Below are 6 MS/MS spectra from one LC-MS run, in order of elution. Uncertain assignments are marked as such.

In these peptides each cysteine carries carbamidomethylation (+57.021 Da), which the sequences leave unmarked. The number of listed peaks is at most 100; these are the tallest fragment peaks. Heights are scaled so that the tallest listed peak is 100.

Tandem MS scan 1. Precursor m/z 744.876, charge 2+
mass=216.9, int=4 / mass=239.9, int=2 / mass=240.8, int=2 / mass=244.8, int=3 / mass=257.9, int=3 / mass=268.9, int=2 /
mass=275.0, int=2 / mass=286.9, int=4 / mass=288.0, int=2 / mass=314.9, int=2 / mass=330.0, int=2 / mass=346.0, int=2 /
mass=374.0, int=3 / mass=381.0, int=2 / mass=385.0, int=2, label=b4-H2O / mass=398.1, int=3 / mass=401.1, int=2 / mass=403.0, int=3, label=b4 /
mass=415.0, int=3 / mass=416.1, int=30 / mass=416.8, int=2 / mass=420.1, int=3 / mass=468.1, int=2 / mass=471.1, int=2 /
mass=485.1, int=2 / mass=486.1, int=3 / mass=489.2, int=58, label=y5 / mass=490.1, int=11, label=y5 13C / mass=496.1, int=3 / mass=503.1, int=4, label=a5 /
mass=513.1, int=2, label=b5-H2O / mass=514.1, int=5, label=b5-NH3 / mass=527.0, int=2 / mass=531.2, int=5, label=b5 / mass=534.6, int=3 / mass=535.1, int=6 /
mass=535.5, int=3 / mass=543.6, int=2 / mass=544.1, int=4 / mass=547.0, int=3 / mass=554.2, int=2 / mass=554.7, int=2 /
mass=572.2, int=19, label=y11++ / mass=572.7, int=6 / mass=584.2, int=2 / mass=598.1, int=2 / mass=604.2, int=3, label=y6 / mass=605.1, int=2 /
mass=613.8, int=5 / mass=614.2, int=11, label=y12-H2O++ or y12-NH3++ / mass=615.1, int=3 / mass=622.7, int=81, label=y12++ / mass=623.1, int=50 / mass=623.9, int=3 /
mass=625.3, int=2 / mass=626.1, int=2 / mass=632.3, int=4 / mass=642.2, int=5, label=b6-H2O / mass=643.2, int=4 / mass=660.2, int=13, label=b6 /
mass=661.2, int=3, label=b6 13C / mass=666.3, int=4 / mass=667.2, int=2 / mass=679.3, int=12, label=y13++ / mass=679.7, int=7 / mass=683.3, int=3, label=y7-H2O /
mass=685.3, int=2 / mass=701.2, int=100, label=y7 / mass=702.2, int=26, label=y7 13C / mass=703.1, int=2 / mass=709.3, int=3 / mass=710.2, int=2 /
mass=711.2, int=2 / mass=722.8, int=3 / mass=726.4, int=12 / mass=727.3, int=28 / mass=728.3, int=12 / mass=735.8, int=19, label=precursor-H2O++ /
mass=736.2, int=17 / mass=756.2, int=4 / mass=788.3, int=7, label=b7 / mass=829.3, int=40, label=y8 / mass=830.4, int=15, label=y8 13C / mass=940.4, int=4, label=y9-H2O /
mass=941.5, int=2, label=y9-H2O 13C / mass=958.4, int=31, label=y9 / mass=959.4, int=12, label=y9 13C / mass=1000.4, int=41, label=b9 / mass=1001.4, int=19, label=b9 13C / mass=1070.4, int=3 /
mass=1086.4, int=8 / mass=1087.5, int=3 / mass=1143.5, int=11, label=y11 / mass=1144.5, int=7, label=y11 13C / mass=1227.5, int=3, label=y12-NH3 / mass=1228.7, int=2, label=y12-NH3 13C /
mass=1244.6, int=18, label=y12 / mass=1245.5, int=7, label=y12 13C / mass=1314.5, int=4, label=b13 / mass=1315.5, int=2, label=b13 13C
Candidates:
#1 MITGQEKPDGGSIR (tentative, 60%)
#2 MITGQEKPDAGSVR (speculative, 35%)
The fragments do not clearly separate these candidates.
Precursor neutral mass: 1487.737 Da

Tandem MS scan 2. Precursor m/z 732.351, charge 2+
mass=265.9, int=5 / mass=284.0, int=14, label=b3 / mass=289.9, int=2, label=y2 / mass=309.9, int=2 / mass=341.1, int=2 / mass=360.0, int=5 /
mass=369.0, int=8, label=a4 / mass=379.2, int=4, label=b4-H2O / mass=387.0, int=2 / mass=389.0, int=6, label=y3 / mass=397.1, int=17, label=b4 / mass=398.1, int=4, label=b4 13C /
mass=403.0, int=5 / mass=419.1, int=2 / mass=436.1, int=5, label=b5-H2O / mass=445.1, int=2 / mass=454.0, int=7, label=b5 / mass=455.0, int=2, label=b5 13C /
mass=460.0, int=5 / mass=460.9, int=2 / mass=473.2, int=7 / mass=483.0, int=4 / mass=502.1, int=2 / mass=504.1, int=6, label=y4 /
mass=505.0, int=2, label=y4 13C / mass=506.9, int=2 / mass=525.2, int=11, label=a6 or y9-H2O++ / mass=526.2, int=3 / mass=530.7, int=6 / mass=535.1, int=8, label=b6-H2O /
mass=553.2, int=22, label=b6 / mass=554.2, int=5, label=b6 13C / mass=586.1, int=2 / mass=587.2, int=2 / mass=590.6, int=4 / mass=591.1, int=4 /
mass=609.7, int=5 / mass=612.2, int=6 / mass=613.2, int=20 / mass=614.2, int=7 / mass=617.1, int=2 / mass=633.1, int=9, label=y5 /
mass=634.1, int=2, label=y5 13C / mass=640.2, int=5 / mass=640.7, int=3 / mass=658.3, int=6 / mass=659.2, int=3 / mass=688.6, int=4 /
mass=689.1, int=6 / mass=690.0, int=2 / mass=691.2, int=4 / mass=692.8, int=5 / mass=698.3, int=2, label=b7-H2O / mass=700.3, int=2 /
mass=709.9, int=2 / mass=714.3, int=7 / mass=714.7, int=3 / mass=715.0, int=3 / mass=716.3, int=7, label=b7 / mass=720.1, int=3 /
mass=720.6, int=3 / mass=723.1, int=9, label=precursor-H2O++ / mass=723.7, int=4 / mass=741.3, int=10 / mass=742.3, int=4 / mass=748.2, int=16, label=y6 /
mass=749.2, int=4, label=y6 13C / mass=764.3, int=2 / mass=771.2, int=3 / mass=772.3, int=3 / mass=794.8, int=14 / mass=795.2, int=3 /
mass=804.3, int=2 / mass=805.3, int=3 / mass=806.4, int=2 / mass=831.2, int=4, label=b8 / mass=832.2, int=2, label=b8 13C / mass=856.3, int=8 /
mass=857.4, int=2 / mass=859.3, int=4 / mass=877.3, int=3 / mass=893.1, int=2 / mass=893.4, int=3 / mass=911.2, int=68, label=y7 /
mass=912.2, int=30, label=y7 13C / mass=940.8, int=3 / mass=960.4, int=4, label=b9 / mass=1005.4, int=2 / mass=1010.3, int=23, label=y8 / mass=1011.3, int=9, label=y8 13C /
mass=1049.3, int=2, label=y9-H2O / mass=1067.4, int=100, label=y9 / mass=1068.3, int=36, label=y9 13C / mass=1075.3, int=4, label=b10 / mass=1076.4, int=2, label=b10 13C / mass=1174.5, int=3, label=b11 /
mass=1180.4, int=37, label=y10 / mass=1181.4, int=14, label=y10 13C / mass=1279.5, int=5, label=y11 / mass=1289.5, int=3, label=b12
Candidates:
#1 SPVLGVYDEDVDR (firm, 99%)
Modifications: none
Formula: C63H98N16O24
Precursor neutral mass: 1462.687 Da
Order not shown by the fragments: S1-P2

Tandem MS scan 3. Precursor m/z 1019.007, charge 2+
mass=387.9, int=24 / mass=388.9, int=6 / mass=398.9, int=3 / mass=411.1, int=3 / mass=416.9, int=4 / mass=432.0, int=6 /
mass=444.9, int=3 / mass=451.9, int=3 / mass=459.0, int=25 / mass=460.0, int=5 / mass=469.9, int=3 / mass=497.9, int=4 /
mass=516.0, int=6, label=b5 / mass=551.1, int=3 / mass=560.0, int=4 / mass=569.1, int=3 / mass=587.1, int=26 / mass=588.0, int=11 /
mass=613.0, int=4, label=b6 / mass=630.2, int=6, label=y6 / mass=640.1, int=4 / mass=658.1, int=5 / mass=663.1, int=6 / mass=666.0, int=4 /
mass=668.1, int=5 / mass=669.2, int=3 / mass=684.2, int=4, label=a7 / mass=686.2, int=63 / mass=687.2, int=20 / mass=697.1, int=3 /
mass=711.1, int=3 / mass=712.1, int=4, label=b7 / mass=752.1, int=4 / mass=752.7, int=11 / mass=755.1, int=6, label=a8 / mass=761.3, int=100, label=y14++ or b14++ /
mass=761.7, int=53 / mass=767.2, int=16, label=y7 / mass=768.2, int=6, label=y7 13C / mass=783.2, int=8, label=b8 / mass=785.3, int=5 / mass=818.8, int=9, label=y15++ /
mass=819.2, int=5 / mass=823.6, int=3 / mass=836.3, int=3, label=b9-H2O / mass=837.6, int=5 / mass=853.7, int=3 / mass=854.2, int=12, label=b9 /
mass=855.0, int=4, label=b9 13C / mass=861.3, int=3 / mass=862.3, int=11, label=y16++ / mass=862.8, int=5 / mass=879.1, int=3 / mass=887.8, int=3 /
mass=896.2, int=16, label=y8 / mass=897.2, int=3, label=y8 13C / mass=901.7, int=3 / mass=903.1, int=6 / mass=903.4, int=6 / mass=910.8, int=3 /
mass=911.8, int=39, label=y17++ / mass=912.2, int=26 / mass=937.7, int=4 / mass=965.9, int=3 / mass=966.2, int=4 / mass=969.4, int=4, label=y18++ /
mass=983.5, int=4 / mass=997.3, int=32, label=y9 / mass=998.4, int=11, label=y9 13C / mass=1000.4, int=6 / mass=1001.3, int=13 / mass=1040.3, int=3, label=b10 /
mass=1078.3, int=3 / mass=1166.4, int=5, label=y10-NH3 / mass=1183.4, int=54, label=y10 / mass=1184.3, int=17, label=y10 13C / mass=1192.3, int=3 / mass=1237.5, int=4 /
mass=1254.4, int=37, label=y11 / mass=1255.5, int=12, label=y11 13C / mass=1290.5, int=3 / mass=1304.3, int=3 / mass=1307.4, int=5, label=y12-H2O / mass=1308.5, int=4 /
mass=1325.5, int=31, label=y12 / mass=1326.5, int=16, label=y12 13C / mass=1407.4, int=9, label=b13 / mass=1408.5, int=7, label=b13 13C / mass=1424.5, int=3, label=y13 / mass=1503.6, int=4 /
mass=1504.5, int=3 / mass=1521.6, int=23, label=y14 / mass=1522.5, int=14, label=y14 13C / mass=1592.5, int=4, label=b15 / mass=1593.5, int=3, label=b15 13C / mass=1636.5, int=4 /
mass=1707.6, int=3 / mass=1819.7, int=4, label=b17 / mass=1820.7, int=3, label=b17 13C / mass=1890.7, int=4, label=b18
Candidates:
#1 VDVSDPVAAWTEHNANLAK (firm, 99%)
Modifications: none
Formula: C89H137N25O30
Precursor neutral mass: 2035.999 Da
Order not shown by the fragments: N14-A15, N16-L17

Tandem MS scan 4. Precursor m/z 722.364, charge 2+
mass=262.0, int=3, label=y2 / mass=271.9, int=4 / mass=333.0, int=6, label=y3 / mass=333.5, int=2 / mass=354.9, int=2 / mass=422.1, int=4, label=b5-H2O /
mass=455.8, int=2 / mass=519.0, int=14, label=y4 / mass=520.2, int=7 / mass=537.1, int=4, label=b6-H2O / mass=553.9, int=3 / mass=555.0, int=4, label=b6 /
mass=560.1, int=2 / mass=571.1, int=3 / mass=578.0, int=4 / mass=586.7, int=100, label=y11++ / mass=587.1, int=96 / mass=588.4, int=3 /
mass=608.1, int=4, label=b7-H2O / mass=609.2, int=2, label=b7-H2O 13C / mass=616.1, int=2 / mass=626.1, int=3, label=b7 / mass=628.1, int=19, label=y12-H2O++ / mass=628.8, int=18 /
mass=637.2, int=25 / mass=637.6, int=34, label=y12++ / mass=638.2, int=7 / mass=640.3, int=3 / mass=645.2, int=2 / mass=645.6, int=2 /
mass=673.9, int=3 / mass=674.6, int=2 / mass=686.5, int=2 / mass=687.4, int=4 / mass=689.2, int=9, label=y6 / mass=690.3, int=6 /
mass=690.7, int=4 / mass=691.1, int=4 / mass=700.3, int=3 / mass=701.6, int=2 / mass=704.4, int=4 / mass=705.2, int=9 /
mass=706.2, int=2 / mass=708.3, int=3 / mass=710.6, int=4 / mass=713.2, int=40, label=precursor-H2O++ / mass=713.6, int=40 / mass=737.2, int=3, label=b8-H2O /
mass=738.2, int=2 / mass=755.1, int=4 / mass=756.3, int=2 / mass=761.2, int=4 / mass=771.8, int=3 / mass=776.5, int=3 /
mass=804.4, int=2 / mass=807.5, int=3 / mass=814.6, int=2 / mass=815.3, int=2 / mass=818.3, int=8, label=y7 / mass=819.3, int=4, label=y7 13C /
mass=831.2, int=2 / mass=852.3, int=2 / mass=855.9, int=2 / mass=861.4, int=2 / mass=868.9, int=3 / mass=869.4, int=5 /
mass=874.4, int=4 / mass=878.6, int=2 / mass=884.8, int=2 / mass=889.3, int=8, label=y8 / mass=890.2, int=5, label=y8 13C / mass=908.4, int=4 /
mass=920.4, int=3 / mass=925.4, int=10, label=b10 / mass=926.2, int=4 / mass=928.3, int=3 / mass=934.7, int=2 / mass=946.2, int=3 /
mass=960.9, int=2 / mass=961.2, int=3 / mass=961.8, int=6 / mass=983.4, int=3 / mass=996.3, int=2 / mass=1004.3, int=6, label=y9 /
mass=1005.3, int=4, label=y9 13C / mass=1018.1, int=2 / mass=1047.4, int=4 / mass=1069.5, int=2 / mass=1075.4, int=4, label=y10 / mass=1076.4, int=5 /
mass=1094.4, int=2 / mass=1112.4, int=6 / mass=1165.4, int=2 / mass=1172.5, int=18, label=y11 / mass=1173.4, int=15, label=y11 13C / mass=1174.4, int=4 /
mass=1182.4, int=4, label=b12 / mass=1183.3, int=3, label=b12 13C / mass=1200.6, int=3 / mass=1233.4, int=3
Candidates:
#1 GLTPADAEGLWASR (firm, 99%)
Modifications: none
Formula: C63H98N18O21
Precursor neutral mass: 1442.713 Da
Order not shown by the fragments: G1-L2, G9-L10, S13-R14

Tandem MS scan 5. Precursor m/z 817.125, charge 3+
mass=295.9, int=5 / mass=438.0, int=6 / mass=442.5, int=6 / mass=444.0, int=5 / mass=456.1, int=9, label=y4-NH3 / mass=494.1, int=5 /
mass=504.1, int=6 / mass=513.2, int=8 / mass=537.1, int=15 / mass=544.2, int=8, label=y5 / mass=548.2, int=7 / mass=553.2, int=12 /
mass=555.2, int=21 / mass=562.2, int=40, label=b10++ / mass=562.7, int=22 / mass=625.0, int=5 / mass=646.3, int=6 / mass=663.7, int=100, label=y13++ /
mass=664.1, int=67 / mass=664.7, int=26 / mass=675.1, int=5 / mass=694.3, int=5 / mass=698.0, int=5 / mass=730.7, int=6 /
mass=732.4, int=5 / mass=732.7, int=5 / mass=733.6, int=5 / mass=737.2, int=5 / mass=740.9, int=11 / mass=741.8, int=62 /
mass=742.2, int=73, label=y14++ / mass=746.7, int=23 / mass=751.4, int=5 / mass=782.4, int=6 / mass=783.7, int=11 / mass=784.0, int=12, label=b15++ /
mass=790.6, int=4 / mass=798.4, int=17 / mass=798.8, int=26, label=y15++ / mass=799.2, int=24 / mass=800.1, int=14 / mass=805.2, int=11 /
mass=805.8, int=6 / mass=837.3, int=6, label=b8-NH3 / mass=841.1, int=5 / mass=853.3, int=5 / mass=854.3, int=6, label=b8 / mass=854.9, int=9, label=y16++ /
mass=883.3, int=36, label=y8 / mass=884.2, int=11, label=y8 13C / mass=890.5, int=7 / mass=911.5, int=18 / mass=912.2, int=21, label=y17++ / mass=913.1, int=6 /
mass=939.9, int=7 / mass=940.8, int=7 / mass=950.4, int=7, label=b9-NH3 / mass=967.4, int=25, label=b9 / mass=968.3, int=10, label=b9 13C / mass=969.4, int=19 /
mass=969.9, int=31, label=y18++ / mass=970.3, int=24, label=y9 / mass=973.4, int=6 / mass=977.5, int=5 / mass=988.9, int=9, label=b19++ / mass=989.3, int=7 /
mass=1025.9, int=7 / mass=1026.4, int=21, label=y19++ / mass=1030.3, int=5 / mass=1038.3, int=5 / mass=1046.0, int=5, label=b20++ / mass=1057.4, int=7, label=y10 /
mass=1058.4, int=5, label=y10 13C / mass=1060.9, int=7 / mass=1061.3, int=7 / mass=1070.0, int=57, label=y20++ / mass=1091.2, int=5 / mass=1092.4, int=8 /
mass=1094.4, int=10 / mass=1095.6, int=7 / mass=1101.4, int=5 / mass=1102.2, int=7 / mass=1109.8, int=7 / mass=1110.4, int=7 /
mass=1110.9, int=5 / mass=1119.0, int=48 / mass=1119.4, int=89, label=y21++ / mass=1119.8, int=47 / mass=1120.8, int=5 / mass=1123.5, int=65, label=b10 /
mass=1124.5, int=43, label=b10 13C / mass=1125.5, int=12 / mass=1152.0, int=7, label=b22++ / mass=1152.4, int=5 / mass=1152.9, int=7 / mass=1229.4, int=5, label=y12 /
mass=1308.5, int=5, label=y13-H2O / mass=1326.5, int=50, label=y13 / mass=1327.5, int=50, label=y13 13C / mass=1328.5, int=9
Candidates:
#1 IVVSLDNLLRPGDSSPEIANIVK (firm, 99%)
Modifications: none
Formula: C108H185N29O35
Precursor neutral mass: 2448.353 Da
Order not shown by the fragments: I1-V2, G12-D13, P16-I18, I21-V22

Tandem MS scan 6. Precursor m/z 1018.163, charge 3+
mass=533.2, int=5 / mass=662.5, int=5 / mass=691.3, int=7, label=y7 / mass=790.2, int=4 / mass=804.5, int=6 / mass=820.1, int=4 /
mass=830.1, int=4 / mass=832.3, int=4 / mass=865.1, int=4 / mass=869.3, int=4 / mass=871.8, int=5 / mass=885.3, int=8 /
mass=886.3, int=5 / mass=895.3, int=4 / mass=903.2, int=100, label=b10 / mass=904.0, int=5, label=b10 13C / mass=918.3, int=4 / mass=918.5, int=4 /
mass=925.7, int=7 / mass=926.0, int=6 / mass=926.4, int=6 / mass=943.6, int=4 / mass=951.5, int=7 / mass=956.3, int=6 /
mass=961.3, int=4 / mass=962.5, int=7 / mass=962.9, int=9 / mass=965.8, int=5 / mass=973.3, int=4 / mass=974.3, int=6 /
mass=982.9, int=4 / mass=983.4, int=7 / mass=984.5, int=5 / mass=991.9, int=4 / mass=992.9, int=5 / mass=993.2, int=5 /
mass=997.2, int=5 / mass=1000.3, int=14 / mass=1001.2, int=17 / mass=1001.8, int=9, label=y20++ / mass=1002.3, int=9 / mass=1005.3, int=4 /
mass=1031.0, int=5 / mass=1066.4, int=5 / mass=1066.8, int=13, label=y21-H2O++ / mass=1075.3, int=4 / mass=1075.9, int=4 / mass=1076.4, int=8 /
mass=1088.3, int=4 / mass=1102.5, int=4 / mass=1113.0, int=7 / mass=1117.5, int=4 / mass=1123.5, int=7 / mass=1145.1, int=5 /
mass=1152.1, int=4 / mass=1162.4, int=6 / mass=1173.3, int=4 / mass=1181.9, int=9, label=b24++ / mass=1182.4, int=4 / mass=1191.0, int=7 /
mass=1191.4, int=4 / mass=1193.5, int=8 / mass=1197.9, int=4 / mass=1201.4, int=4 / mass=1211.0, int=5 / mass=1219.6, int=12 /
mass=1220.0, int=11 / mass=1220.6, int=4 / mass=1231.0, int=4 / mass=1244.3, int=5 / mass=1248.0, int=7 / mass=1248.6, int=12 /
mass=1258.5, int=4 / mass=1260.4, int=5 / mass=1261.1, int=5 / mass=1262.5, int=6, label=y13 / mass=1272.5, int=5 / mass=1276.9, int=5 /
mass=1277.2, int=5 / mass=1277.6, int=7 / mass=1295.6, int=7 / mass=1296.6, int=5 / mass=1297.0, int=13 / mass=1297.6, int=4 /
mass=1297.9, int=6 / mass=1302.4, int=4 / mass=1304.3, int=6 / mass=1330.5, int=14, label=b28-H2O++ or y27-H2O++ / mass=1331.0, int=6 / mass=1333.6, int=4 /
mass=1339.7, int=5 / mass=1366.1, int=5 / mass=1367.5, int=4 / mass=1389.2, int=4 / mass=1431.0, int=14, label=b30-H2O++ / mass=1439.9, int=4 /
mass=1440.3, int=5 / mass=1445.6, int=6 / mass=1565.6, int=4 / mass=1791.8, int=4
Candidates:
#1 GAVFADAGTLFGNDVELLGADQAEGTSASLR (good, 90%)
Modifications: none
Formula: C131H206N36O48
From protein: Outer membrane protein assembly factor BamA (bamA, A0A7Y2R3Z4)
Precursor neutral mass: 3051.467 Da
Order not shown by the fragments: G1-L10, G12-L18, G19-E24, G25-R31

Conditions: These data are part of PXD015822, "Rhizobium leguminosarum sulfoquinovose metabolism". Sampled organism(s): Rhizobium cf. leguminosarum. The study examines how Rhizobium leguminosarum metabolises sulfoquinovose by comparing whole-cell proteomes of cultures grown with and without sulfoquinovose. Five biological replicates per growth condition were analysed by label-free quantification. Sample conditions: material: whole cell lysate; treatment: sulfoquinovose. The digesting enzyme was trypsin. Mass spectrometer: LTQ Orbitrap Elite. Fragmentation method: CID. Fragments were measured at unit resolution, so match them within 0.5 m/z.